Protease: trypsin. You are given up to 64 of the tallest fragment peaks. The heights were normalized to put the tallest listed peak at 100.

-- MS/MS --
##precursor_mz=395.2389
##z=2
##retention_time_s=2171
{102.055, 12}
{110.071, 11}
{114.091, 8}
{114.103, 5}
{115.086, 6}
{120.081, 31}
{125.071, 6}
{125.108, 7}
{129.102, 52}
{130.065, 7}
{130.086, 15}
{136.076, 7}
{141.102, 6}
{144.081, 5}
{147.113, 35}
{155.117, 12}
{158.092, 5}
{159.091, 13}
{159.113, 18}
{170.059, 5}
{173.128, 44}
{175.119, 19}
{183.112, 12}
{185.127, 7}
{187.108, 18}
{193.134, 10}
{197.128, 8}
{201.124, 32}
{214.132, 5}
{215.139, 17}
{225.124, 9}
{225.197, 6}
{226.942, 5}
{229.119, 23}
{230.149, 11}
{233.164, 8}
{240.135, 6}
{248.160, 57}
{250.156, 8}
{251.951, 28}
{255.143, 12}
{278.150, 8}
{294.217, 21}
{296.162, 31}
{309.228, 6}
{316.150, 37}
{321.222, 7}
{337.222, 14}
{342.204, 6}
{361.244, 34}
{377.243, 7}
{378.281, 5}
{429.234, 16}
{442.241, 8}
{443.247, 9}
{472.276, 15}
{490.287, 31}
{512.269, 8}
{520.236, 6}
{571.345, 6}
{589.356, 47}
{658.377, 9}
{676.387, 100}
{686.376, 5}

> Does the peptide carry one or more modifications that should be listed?
Modifications to report: none.

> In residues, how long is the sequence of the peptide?
7 amino acid residues.

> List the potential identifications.
- LSVELTK | high

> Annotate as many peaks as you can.
147.113 [y1+] | 248.160 [y2+] | 361.244 [y3+] | 490.287 [y4+] | 589.356 [y5+] | 676.387 [y6+] | 201.124 [b2+] | 429.234 [b4+] | 129.102 [y1-H2O+] | 130.086 [y1-NH3+] | 230.149 [y2-H2O+] | 472.276 [y4-H2O+] | 571.345 [y5-H2O+] | 658.377 [y6-H2O+] | 183.112 [b2-H2O+] | 173.128 [a2+] | 159.113 [SV-CO internal] | 187.108 [SV internal] | 197.128 [LT-H2O internal] | 215.139 [LT internal] | 229.119 [VE internal] | 316.150 [SVE internal] | 342.204 [VEL internal] | 443.247 [VELT internal] | 102.055 [imm. E]

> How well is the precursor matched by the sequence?
Calculated m/z: 395.2395; error: -1.4 ppm.

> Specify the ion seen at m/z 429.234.
It is b4+ at m/z 429.234: the first 4 residues (LSVE), charge 1+.

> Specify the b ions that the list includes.
b2 and b4.